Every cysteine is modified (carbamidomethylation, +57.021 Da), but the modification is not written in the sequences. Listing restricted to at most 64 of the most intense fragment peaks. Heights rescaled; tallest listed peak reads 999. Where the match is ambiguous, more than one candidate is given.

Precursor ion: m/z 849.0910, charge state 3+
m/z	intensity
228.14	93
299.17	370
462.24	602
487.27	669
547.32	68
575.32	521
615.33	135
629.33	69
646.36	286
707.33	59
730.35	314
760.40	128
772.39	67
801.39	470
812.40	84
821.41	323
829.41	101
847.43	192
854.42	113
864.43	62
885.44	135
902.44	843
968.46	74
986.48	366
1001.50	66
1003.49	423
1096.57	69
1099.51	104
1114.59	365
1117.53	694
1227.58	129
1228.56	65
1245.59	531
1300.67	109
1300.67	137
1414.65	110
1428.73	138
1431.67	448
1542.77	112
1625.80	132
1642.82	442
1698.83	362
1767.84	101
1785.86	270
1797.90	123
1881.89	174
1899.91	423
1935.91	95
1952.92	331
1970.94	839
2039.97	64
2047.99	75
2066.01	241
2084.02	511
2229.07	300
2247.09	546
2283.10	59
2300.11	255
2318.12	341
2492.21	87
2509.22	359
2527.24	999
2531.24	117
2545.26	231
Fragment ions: y4 at 487.27, y5 at 615.33, y6 at 730.35, y7 at 801.39, y8 at 902.44, y9 at 1003.49, y10 at 1117.53, y11 at 1245.59, y12 at 1431.67, y14++ at 821.41, y15 at 1698.83, y16 at 1785.86, y17 at 1899.91, y18 at 1970.94, y19 at 2084.02, y20 at 2247.09, y21 at 2318.12, b2 at 228.14, b3 at 299.17, b4 at 462.24, b5 at 575.32, b6 at 646.36, b7 at 760.40, b8 at 847.43, b10 at 1001.50, b11 at 1114.59, b12 at 1300.67, b13 at 1428.73, b14 at 1542.77, y10-H2O at 1099.51, y11-H2O at 1227.58, y11-NH3 at 1228.56, y12-NH3 at 1414.65, y12-H2O++ at 707.33, y14-H2O++ at 812.40, y16-H2O at 1767.84, y17-H2O at 1881.89, y18-H2O at 1952.92, y19-H2O at 2066.01, y20-H2O at 2229.07, y21-H2O at 2300.11, b6-NH3 at 629.33, b17-H2O at 1797.90, a5 at 547.32, prec at 2545.26
Proposed peptides:
1. NLAYIANSGPLWQNTTADQPGWK (secure, 99%)
Molecular formula: C115H169N31O35
Calculated mass: 2544.2397 Da
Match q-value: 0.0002
From protein: Tail fiber protein (A0A6M4B7C7)
Precursor neutral mass: 2544.251 Da

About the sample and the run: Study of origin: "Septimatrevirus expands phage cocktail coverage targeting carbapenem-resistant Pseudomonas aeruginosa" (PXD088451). The protease used was trypsin. MS instrument: timsTOF HT.